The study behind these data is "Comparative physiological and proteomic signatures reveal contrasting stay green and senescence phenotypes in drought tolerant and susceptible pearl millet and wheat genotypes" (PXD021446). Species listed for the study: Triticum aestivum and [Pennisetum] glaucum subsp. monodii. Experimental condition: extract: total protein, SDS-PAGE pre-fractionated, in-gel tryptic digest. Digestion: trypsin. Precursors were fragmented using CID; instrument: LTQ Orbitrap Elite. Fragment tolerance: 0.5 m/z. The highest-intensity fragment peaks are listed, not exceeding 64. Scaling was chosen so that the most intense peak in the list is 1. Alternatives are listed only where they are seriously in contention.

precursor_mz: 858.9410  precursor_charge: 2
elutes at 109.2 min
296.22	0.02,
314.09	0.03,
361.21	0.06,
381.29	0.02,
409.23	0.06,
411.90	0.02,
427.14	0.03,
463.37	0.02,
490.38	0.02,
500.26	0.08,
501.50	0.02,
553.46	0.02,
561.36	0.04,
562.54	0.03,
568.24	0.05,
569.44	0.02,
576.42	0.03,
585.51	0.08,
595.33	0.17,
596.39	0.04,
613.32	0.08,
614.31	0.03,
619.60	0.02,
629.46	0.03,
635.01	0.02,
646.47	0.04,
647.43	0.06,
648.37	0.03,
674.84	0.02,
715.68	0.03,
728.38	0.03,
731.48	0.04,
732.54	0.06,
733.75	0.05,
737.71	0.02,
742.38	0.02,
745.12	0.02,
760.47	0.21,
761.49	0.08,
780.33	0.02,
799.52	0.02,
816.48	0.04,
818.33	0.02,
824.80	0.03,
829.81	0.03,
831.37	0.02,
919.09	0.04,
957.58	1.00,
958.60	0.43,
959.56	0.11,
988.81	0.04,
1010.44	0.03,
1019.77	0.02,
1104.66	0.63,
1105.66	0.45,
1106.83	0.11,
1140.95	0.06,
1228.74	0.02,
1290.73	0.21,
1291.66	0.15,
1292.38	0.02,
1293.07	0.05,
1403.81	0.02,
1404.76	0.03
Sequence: EIALWFPEGIAEWR, high
Mods: none
Elemental formula: C83H117N19O21
Theoretical neutral mass: 1715.8671 Da
Precursor error: +0.2 ppm
Intensity explained: 72%
Cleavages seen: 7 of 13
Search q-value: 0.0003
Fragment assignments:
y2	361.21
y3	490.38
y4	561.36
y6	731.48
y8	957.58
y9	1104.66
y10	1290.73
b5	613.32
b6	760.47
b3-H2O	296.22
b4-H2O	409.23
b5-H2O	595.33
b6-H2O	742.38
a5	585.51
a6	732.54
b5 isotope	614.31
b6 isotope	761.49
y8 isotope	958.60
y9 isotope	1105.66
y10 isotope	1291.66